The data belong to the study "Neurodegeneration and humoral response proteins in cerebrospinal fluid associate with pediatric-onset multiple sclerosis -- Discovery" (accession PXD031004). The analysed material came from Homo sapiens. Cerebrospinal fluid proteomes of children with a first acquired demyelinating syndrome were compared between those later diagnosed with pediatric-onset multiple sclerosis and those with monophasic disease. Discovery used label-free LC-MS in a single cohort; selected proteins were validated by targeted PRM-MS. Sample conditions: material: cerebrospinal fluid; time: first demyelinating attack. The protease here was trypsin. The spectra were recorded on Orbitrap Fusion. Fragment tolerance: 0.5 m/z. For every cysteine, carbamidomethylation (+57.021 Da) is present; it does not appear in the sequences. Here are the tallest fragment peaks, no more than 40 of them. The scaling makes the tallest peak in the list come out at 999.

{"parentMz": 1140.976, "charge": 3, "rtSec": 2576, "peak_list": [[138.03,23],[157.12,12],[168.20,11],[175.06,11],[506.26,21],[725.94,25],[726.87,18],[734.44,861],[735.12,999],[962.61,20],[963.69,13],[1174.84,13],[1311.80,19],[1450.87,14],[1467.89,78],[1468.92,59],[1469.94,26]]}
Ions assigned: y1 (175.06), y12 (1467.89), y12++ (734.44), y1-H2O (157.12), y12 M+1 (1468.92)
Sequence: FLFLLFLLVYVTTIVGNLLIMVTVTFDCR (0.60)
Precursor neutral mass: 3419.906 Da